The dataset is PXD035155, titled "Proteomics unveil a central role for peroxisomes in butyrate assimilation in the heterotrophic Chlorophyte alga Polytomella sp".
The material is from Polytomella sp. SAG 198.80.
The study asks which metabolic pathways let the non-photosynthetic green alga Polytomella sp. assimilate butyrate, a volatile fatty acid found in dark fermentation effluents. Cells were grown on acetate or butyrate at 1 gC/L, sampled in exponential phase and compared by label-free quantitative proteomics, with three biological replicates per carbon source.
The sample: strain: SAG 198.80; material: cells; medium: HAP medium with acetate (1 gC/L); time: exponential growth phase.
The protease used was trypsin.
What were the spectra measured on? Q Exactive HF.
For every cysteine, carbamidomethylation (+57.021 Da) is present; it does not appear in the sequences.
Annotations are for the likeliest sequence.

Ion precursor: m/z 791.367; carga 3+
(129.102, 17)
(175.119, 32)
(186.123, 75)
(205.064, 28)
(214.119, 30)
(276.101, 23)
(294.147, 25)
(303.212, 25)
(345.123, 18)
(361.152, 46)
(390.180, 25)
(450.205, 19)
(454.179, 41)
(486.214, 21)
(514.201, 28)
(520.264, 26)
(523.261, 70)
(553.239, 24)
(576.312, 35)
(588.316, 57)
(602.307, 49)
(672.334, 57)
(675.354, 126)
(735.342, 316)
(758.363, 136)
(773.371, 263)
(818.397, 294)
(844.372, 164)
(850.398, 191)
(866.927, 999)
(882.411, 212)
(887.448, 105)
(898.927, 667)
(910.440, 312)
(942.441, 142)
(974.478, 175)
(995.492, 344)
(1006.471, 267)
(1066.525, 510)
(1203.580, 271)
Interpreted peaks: 866.927 [y14-CH4SO++], 898.927 [y14++], 910.440 [y15-CH4SO++], 818.397 [y13-CH4SO++], 1006.471 [y17++], 850.398 [y13++], 974.478 [y17-CH4SO++], 942.441 [y15++], 675.354 [b13++], 186.123 [a2], 361.152 [b3], 454.179 [y3], 214.119 [b2], 390.180 [y3-CH4SO], 294.147 [y2], 276.101 [int M(+15.99)GA], 129.102 [y1-H2O]
Leading candidate: NVM(+15.99)GASPPLVNRPDYQYCM(+15.99)K 90%
PTMs: oxidation on M3 and oxidation on M19; Theoretical neutral mass: 2371.0759 Da; Explained intensity: 55%; Bond coverage: 8 of 19; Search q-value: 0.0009; Order not fixed by the main ion series: N1-V2, G4-A5, P8-P13, D14-Y17, M19-K20